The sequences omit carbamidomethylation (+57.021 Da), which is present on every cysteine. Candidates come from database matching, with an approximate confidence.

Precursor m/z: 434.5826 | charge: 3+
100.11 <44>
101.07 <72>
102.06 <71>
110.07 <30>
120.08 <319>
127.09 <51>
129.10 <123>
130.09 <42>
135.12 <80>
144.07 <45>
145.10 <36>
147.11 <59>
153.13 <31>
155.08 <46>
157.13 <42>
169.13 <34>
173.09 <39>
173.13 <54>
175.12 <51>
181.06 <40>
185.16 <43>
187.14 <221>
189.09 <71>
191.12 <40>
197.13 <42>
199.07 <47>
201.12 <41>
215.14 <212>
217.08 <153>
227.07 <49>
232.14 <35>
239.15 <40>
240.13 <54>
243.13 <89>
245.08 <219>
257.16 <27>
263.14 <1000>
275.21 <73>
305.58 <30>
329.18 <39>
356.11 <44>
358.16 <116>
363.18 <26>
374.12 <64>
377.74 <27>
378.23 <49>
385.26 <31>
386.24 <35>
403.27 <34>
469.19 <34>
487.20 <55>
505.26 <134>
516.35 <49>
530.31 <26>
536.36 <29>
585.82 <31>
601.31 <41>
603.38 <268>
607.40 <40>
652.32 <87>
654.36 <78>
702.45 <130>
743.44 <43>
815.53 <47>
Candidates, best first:
- LEDELVSLQKK - almost certain, 99%
PTMs: none; Calculated monoisotopic mass: 1300.7238 Da; Error: +1.6 ppm; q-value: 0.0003; Neutral mass: 1300.726 Da; Order not shown by the fragments: L1-E2
Labelled peaks:
  101.07 imm Q
  102.06 imm E
  129.10 y1-H2O
  130.09 y1-NH3
  147.11 y1
  215.14 a2
  243.13 b2
  275.21 y2
  329.18 internal SLQ
  356.11 internal EDE-H2O
  358.16 b3
  374.12 internal EDE
  385.26 y3-H2O
  386.24 y3-NH3
  403.27 y3
  469.19 b4-H2O
  487.20 b4
  516.35 y4
  530.31 y9++
  585.82 y10-H2O++
  603.38 y5
  702.45 y6
  815.53 y7

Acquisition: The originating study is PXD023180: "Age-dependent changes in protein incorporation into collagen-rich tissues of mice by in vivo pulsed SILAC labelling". The sample was prepared from Mus musculus. Recorded for this sample: treatment: pulsed SILAC heavy lysine diet. The peptides come from proteins digested with trypsin. The spectra were recorded with HCD fragmentation.